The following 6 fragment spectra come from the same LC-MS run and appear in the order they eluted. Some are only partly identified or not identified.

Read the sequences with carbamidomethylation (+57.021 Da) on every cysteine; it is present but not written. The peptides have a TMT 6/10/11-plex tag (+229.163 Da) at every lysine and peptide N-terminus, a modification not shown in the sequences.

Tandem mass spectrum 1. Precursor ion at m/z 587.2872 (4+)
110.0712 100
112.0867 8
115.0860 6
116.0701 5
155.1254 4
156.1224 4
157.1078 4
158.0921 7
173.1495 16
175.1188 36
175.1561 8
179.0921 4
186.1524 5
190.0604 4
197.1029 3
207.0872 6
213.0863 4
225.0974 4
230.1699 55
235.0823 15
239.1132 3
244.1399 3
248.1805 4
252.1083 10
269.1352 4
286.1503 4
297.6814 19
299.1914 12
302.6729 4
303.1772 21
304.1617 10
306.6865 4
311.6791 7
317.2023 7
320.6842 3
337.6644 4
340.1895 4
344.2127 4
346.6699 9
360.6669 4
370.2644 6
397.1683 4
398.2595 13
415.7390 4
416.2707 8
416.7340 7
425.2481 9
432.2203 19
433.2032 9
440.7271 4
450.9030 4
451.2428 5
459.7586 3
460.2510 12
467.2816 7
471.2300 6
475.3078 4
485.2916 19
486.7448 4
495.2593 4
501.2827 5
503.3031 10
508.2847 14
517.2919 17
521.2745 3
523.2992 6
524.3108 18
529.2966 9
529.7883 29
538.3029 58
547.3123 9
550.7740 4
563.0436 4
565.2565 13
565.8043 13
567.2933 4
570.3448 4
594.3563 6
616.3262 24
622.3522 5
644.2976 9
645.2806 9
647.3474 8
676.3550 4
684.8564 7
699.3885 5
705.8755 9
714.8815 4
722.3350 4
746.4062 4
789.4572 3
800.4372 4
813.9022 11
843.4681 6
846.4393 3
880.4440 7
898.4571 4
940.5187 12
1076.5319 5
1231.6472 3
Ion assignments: 175.1188 [y1], 303.1772 [y2], 432.2203 [y3], 644.2976 [y5], 501.2827 [y6^2+], 397.1683 [b1], 360.6669 [b4^2+], 157.1078 [y1-H2O], 158.0921 [y1-NH3], 286.1503 [y2-NH3], 398.2595 [b2-H3PO4], 485.2916 [b3-H3PO4], 565.2565 [b3-H2O], 622.3522 [b4-H3PO4], 311.6791 [b4-H3PO4^2+], 340.1895 [b5-H3PO4^2+], 880.4440 [b7-H3PO4], 440.7271 [b7-H3PO4^2+], 570.3448 [internal KPD], 699.3885 [internal KPDE], 110.0712 [imm. H], 112.0867 [imm. R-NH3], 230.1699 [cleaved tag]
Putative peptide: S[+79.9663]VSHGSNHTQKPDEQR at M+1
Est. probability: 45%
Lower-ranked matches: SVS[+79.9663]HGSNHTQKPDEQR at M+1 (40%); SVSHGSNHT[+79.9663]QKPDEQR at M+1 (5%); SVSHGS[+79.9663]NHTQKPDEQR at M+1 (5%)
The fragments leave the site open.

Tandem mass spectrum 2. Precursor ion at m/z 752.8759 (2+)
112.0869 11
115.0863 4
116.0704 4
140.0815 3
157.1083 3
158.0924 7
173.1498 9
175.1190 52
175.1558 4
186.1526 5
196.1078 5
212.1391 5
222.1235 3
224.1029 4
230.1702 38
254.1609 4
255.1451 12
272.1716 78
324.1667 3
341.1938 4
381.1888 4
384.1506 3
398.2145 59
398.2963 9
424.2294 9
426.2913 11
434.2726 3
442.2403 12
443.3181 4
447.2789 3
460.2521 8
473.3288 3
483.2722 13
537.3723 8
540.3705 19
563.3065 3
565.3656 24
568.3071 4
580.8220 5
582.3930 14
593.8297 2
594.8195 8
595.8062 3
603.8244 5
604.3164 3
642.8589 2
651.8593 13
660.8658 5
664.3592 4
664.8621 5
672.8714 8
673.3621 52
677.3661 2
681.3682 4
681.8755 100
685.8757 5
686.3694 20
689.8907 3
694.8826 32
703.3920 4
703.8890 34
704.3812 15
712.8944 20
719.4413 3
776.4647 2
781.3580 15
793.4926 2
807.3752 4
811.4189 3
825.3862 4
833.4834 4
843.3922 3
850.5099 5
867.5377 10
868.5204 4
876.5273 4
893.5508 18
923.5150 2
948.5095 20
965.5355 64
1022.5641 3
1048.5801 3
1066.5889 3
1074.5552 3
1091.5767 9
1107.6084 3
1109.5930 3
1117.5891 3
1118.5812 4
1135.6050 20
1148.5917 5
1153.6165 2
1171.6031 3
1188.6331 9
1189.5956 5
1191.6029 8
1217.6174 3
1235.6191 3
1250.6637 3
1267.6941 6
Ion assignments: 175.1190 [y1], 272.1716 [y2], 426.2913 [b2], 582.3930 [b3], 793.4926 [b6], 850.5099 [b7], 965.5355 [b8], 483.2722 [b8^2+], 1066.5889 [b9], 157.1083 [y1-H2O], 158.0924 [y1-NH3], 254.1609 [y2-H2O], 255.1451 [y2-NH3], 341.1938 [y3-H3PO4], 442.2403 [y4-H3PO4], 825.3862 [y9-H3PO4], 565.3656 [b3-NH3], 719.4413 [b5-NH3], 776.4647 [b6-NH3], 833.4834 [b7-NH3], 948.5095 [b8-NH3], 1048.5801 [b9-H2O], 1135.6050 [b10-H3PO4], 568.3071 [b10-H3PO4^2+], 398.2963 [a2], 703.8890 [parent-H3PO4^2+], 384.1506 [internal PGGGD], 112.0869 [imm. R-NH3], 230.1702 [cleaved tag]
Putative peptide: PVRPGGGDTS[+79.9663]PR
Est. probability: 99%
Lower-ranked matches: -
Error: -1.7 ppm

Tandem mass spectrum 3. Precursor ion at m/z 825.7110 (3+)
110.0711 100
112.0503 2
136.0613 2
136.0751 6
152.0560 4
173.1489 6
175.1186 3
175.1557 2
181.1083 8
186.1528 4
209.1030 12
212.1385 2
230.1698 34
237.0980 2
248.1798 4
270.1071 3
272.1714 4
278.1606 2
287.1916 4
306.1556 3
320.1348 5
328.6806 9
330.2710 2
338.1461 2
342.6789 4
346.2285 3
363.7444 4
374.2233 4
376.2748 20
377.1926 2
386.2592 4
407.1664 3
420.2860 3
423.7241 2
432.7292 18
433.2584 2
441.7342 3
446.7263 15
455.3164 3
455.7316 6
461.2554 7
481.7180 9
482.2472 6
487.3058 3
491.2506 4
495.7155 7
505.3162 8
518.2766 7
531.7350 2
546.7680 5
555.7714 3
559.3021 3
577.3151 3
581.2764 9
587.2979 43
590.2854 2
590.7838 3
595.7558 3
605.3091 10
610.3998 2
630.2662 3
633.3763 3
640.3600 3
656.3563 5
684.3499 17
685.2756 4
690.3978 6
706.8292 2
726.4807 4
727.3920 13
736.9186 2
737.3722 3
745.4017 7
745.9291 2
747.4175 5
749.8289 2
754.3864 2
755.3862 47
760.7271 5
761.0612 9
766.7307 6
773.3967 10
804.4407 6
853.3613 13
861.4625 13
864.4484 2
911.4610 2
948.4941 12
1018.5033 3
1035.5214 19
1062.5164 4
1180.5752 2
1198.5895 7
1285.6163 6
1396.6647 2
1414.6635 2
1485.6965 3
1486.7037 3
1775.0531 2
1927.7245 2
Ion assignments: 376.2748 [y1], 505.3162 [y2], 633.3763 [y3], 690.3978 [y4], 747.4175 [y5], 804.4407 [y6], 861.4625 [y7], 948.4941 [y8], 1035.5214 [y9], 1198.5895 [y10], 287.1916 [b1], 374.2233 [b2], 461.2554 [b3], 518.2766 [b4], 605.3091 [b5], 773.3967 [b7], 455.7316 [b8^2+], 491.2506 [b9^2+], 555.7714 [b10^2+], 487.3058 [y2-H2O], 1018.5033 [y9-NH3], 1180.5752 [y10-H2O], 1396.6647 [y12-H3PO4], 587.2979 [b5-H2O], 684.3499 [b6-H2O], 755.3862 [b7-H2O], 446.7263 [b8-H2O^2+], 482.2472 [b9-H2O^2+], 546.7680 [b10-H2O^2+], 590.2854 [b11-H3PO4^2+], 630.2662 [b11-H2O^2+], 346.2285 [a2], 433.2584 [a3], 577.3151 [a5], 745.4017 [a7], 181.1083 [internal AH-CO], 209.1030 [internal AH], 306.1556 [internal PAH], 320.1348 [internal HAE-H2O], 338.1461 [internal HAE], 377.1926 [internal PAHA], 110.0711 [imm. H], 136.0751 [imm. Y], 230.1698 [cleaved tag], 590.7838 [b11-H3PO4^2+ 13C]
Putative peptide: GSSGSPAHAES[+79.9663]YSSGGGGQQ[+0.9840]K
Est. probability: 90%
Lower-ranked matches: -
Error: -0.2 ppm

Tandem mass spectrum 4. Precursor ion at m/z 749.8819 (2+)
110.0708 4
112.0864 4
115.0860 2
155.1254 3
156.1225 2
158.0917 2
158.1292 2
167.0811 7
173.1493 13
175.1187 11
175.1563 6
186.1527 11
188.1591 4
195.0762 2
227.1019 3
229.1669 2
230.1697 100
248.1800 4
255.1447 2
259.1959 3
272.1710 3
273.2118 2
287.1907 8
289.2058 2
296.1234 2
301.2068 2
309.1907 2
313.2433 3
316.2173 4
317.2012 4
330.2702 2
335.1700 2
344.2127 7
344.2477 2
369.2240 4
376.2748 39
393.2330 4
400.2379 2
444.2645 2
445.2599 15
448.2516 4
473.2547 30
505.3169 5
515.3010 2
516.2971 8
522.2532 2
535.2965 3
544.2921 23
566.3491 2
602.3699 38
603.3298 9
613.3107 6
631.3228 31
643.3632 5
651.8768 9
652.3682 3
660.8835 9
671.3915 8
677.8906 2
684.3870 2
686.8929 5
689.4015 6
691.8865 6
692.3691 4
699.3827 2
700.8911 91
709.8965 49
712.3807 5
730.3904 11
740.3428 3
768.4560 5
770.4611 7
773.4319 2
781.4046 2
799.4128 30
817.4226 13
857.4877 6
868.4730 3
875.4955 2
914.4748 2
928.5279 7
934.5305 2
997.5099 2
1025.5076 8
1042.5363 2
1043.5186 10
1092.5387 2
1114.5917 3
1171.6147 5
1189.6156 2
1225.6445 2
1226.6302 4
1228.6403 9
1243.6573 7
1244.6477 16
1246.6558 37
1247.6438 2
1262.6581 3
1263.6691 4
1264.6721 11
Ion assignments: 376.2748 [y1], 505.3169 [y2], 602.3699 [y3], 287.1907 [b1], 344.2127 [b2], 473.2547 [b3], 544.2921 [b4], 631.3228 [b5], 730.3904 [b6], 671.3915 [y4-H3PO4], 770.4611 [y5-H3PO4], 857.4877 [y6-H3PO4], 928.5279 [y7-H3PO4], 1114.5917 [y9-H3PO4], 613.3107 [b5-H2O], 712.3807 [b6-H2O], 799.4128 [b7-H3PO4], 1025.5076 [b9-H3PO4], 259.1959 [a1], 316.2173 [a2], 445.2599 [a3], 516.2971 [a4], 603.3298 [a5], 700.8911 [parent-H3PO4^2+], 227.1019 [internal PE], 230.1697 [cleaved tag]
Putative peptide: GGEASVS[+79.9663]PEK
Est. probability: 99%
Lower-ranked matches: -
Error: +0.7 ppm; Cleavage: one end was not made by the enzyme

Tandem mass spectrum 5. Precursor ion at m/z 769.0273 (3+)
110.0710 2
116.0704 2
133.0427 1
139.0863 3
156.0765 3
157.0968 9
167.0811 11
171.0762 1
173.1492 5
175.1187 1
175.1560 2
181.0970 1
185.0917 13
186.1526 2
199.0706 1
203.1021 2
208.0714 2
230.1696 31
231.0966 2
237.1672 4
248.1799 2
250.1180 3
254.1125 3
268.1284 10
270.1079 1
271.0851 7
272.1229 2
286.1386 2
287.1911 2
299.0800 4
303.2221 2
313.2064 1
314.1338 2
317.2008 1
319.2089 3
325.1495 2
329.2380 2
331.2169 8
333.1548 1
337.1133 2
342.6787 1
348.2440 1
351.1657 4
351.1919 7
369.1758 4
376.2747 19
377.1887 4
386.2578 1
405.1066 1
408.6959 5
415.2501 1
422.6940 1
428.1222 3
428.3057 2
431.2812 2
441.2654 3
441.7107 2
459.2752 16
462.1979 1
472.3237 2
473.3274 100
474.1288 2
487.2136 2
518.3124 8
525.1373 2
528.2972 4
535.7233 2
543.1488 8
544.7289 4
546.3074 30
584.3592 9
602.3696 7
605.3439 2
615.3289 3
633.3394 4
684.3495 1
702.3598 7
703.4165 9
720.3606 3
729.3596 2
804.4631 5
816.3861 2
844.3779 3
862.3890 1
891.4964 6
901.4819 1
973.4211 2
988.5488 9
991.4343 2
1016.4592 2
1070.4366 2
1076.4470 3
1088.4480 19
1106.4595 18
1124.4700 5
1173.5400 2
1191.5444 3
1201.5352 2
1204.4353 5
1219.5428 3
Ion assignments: 376.2747 [y1], 473.3274 [y2], 237.1672 [y2^2+], 602.3696 [y3], 703.4165 [y4], 804.4631 [y5], 331.2169 [b1], 459.2752 [b2], 546.3074 [b3], 633.3394 [b4], 1124.4700 [b8], 584.3592 [y3-H2O], 441.2654 [b2-H2O], 528.2972 [b3-H2O], 615.3289 [b4-H2O], 702.3598 [b5-H2O], 862.3890 [b6-H2O], 991.4343 [b7-H2O], 1106.4595 [b8-H2O], 1219.5428 [b9-H2O], 303.2221 [a1], 431.2812 [a2], 518.3124 [a3], 605.3439 [a4], 185.0917 [internal TT-H2O], 203.1021 [internal TT], 231.0966 [internal TQ[+0.9840]], 405.1066 [internal CED], 133.0427 [imm. C(cam)], 230.1696 [cleaved tag]
Putative peptide: TQSSSCEDLPS[+79.9663]TTQ[+0.9840]PK
Est. probability: 90%
Lower-ranked matches: -
Error: +0.1 ppm

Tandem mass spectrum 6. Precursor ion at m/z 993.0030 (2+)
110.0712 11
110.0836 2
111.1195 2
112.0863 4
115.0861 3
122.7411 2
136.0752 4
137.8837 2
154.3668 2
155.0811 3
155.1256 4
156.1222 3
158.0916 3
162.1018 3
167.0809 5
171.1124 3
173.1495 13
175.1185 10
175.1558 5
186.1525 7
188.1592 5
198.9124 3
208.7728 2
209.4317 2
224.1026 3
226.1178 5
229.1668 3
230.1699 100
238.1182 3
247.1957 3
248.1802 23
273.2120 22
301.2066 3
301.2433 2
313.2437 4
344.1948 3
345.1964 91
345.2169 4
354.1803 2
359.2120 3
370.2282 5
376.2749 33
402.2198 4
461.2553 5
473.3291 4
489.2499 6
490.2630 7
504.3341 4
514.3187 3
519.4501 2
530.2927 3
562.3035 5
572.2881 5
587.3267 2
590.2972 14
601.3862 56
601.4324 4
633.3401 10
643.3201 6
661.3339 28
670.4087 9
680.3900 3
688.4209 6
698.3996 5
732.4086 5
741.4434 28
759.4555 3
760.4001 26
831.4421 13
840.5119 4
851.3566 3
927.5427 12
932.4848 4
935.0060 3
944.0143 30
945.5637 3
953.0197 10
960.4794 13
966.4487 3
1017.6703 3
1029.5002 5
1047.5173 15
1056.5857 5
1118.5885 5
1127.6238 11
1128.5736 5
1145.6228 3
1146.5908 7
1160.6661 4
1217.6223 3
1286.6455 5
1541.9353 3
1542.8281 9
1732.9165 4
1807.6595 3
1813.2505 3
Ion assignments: 376.2749 [y1], 504.3341 [y2], 601.3862 [y3], 688.4209 [y4], 759.4555 [y5], 945.5637 [y7], 345.1964 [b1], 402.2198 [b2], 670.4087 [y4-H2O], 741.4434 [y5-H2O], 840.5119 [y6-H2O], 927.5427 [y7-H2O], 1056.5857 [y8-H2O], 1127.6238 [y9-H2O], 1542.8281 [y14-H3PO4], 572.2881 [b4-H3PO4], 643.3201 [b5-H3PO4], 1029.5002 [b9-H3PO4], 1128.5736 [b10-H3PO4], 1286.6455 [b12-H3PO4], 944.0143 [parent-H3PO4^2+], 230.1699 [cleaved tag]
Putative peptide: N[+0.9840]GS[+79.9663]TAVAESVASPQK
Est. probability: 90%
Lower-ranked matches: -
Error: -0.3 ppm

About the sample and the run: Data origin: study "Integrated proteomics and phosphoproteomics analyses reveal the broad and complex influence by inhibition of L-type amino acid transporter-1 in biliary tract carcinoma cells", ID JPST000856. Biological source: Homo sapiens. Conditions of this sample: strain: HuCCT1; material: biliary tract cancer cells; extract: IMAC phosphopeptide enrichment. Protein digestion was performed with trypsin. Recorded on Q Exactive.